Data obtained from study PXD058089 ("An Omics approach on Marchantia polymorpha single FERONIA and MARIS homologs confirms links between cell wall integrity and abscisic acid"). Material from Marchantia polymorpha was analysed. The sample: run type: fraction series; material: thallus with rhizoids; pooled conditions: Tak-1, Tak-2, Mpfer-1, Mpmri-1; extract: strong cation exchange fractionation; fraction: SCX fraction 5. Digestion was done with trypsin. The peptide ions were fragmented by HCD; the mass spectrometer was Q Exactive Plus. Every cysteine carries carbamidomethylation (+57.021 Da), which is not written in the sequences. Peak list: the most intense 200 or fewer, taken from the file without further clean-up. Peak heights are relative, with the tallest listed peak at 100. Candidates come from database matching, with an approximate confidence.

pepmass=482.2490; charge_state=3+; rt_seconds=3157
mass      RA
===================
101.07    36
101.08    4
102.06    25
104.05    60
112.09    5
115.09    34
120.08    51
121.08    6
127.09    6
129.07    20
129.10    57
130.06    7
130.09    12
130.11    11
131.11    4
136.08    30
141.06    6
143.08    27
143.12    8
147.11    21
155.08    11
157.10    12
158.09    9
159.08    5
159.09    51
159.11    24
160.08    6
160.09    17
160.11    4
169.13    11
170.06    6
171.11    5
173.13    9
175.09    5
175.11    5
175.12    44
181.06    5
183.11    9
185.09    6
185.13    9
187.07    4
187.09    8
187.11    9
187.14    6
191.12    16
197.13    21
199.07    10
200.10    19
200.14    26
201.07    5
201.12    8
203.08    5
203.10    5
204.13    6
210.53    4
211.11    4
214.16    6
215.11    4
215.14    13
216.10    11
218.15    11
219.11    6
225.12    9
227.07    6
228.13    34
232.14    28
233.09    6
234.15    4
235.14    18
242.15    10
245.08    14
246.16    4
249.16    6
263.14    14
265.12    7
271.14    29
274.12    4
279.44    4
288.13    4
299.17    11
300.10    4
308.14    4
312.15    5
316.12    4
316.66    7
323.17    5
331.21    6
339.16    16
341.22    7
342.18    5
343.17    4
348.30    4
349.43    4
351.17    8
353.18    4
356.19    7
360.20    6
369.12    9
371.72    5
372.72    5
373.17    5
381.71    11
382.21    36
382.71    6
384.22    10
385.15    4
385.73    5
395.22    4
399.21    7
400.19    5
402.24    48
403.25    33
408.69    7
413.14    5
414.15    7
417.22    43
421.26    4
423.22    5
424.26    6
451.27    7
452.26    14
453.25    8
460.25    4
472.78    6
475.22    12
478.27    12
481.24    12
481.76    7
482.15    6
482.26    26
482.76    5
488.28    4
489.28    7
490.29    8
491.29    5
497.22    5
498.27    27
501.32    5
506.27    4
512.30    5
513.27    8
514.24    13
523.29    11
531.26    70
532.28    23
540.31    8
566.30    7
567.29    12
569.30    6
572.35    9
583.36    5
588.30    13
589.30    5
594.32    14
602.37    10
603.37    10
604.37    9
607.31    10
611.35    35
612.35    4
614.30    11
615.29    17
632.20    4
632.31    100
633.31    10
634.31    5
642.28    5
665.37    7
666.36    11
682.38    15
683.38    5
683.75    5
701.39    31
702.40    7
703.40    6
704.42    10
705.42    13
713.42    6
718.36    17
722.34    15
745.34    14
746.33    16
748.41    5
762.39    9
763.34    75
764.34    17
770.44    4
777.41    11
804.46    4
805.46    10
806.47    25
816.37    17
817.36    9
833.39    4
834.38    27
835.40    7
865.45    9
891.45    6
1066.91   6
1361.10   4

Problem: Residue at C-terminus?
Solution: R (arginine).

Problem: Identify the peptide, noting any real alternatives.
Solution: AAQLNIAMTNGNAR
Conf.: confident, 99%

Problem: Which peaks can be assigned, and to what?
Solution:
* 101.07 = imm. Q
* 104.05 = imm. M
* 112.09 = imm. R-NH3
* 115.09 = a2+
* 143.08 = b2+
* 158.09 = y1-NH3+
* 175.12 = y1+
* 246.16 = y2+
* 271.14 = b3+
* 299.17 = int. NIA
* 308.14 = y6-NH3++
* 316.66 = y6++
* 341.22 = int. LNI
* 343.17 = y3-NH3+
* 356.19 = int. QLN
* 360.20 = y3+
* 373.17 = y7-H2O++
* 384.22 = b4+
* 399.21 = y4-H2O+
* 408.69 = y8-H2O++
* 417.22 = y4+
* 498.27 = b5+
* 514.24 = y5-NH3+
* 531.26 = y5+
* 583.36 = a6+
* 594.32 = b6-NH3+
* 611.35 = b6+
* 612.35 = b6+ M+1
* 614.30 = y6-H2O+
* 615.29 = y6-NH3+
* 632.31 = y6+
* 633.31 = y6+ M+1
* 634.31 = y6+ M+2
* 665.37 = b7-NH3+
* 682.38 = b7+
* 745.34 = y7-H2O+
* 746.33 = y7-NH3+
* 816.37 = y8-H2O+
* 817.36 = y8-NH3+
* 834.38 = y8+

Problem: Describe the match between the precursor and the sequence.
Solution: m/z (calc) = 482.2490; error = -0.1 ppm.

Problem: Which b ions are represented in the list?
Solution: b2, b3, b4, b5, b6 and b7.